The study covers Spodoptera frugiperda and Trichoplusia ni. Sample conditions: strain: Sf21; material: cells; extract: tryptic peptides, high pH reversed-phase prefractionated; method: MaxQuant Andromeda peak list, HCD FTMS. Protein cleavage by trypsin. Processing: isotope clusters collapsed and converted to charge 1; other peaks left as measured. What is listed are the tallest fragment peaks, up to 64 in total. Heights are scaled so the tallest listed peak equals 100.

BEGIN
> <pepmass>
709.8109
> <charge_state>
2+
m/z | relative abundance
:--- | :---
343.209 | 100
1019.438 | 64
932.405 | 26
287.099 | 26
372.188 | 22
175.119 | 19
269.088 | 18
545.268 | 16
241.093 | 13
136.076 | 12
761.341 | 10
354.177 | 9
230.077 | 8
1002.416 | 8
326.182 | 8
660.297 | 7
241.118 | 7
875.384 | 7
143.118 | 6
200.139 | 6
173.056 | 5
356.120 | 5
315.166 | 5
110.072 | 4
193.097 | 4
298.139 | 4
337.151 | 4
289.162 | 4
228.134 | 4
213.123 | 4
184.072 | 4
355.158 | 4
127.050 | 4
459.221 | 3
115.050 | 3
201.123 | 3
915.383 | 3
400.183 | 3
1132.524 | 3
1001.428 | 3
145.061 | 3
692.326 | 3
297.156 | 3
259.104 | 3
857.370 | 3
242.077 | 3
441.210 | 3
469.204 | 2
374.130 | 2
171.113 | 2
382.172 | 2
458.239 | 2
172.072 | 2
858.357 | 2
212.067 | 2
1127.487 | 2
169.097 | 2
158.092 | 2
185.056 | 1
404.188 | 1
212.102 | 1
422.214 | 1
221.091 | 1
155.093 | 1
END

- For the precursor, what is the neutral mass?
  1417.607 Da; that is (m/z − 1.00728) times 2.

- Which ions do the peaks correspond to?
  175.119 [y1 +R], 343.209 [y3 +PA], 458.239 [y4 +D], 545.268 [y5 +S], 660.297 [y6 +D], 761.341 [y7 +T], 875.384 [y8 +N], 932.405 [y9 +G], 1019.438 [y10 +S], 1132.524 [y11 +I], 173.056 [b2 +GN[Deamidated]], 230.077 [b3 +G], 287.099 [b4 +G], 400.183 [b5 +I], 158.092 [y1-NH3], 326.182 [y3-NH3], 441.210 [y4-NH3], 857.370 [y8-H2O], 858.357 [y8-NH3], 915.383 [y9-NH3], 1001.428 [y10-H2O], 1002.416 [y10-NH3], 212.067 [b3-H2O], 269.088 [b4-H2O], 382.172 [b5-H2O], 469.204 [b6-H2O], 145.061 [a2], 259.104 [a4], 372.188 [a5], 115.050 [int. GG], 143.118 [int. GI-CO], 169.097 [int. PA], 171.113 [int. GI], 172.072 [int. GN], 201.123 [int. IS], 228.134 [int. GGI], 315.166 [int. GGIS]

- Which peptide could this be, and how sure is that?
  GN[Deamidated]GGISGNTDSDPAR (98%)

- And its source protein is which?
  AP-2 complex subunit mu (LOC118268893, A0A2H1WBL6, Spodoptera frugiperda), residues 226 to 240.

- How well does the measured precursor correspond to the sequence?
  Calc. m/z 709.8108, error +0.2 ppm.

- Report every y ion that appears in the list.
  y1, y3, y4, y5, y6, y7, y8, y9, y10 and y11.

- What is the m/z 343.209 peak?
  Peak m/z 343.209 -> y3: the last 3 residues (PAR), charge 1+.